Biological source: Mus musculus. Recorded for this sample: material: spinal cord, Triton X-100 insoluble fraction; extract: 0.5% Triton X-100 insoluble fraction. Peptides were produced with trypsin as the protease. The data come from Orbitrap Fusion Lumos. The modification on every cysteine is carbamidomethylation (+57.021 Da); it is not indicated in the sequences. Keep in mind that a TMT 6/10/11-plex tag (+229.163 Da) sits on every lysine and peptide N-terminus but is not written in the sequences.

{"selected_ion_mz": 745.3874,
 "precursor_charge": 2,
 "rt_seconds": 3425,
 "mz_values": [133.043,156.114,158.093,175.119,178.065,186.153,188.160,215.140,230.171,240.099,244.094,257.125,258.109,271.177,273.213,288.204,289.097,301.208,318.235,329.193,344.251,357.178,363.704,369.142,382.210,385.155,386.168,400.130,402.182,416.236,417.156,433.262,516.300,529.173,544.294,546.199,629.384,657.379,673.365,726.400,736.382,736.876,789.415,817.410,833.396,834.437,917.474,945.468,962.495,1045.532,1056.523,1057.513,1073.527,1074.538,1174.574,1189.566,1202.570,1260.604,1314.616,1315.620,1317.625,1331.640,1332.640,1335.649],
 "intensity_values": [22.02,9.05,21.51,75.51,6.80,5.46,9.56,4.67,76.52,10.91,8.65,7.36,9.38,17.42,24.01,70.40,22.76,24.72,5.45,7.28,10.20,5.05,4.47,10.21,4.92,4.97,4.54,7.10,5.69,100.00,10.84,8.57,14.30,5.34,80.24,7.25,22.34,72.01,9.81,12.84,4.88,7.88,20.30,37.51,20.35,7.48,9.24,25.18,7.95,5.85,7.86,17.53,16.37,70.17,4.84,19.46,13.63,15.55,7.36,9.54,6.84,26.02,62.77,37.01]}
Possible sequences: {"ADQLCQQELR": "99%"}
PTMs: only the fixed ones; Formula: C58[13C]4H105N18[15N]O21S; Theoretical neutral mass: 1488.7558 Da; Mass error: +3.0 ppm; Explained intensity: 77%; Cleavages seen: 9 of 9; Protein: Peripherin (Prph, P15331); Position in protein: 144-153; Order not shown by the fragments: none
What each peak is:
mz,ion
416.236,b2
544.294,b3
230.171,cleaved tag
175.119,y1
657.379,b4
288.204,y2
1074.538,y8
817.410,b5
945.468,b6
301.208,b1
273.213,a1
289.097,int. CQ
629.384,a4
133.043,imm(C(cam))
158.093,y1-NH3
833.396,y6
789.415,a5
1189.566,y9
1057.513,y8-NH3
271.177,y2-NH3
1073.527,b7
516.300,a3
1202.570,b8
240.099,int. QE-H2O
417.156,int. CQQ
673.365,y5
258.109,int. QE
917.474,a6
244.094,int. DQ
736.876,precursor-NH3^2
1056.523,y8-H2O
257.125,int. QQ
546.199,int. CQQE
1045.532,a7
402.182,int. QLC
357.178,int. DQL
736.382,precursor-H2O^2
1174.574,a8
386.168,int. QQE